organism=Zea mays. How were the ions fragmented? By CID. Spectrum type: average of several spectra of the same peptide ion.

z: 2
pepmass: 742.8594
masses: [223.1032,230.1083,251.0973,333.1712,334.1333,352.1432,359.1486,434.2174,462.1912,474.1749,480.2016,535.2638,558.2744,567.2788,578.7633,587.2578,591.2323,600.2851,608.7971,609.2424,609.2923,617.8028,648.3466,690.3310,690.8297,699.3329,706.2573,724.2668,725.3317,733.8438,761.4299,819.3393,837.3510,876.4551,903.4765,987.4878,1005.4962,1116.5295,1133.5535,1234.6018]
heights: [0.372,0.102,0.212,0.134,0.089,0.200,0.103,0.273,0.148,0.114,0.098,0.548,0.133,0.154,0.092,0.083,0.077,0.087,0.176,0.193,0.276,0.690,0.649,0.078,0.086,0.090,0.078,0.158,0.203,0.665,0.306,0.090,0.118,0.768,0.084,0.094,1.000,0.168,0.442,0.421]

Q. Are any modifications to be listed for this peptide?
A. None to report.

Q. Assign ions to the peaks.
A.
- 223.1032: a2+
- 230.1083: int. TQ
- 251.0973: b2+
- 333.1712: y3+
- 334.1333: b3-H2O+
- 352.1432: b3+
- 359.1486: int. TQE
- 434.2174: y4+
- 462.1912: b4-H2O+
- 474.1749: int. TQED
- 480.2016: b4+
- 535.2638: y5+
- 558.2744: y10-H2O++
- 567.2788: y10++
- 591.2323: b5-H2O+
- 608.7971: y11-H2O++
- 609.2424: b5+
- 609.2923: y11-NH3++
- 617.8028: y11++
- 648.3466: y6+
- 690.3310: y12-H2O++
- 690.8297: y12-H2O++ isotope
- 699.3329: y12++
- 706.2573: b6-H2O+
- 724.2668: b6+
- 733.8438: parent-H2O++
- 761.4299: y7+
- 819.3393: b7-H2O+
- 837.3510: b7+
- 876.4551: y8+
- 987.4878: y9-H2O+
- 1005.4962: y9+
- 1116.5295: y10-NH3+
- 1133.5535: y10+
- 1234.6018: y11+

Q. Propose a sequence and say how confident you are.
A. SYTQEDILTTGEK [near certain]

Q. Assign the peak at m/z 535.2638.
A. Assignment for m/z 535.2638: y5+, i.e. the last 5 residues (TTGEK), charge 1+.

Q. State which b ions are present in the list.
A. b2, b3, b4, b5, b6 and b7.

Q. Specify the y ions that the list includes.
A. y3, y4, y5, y6, y7, y8, y9, y10, y11 and y12.

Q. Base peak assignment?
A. m/z 1005.4962 is assigned as y9+, that is, the last 9 residues (EDILTTGEK), charge 1+.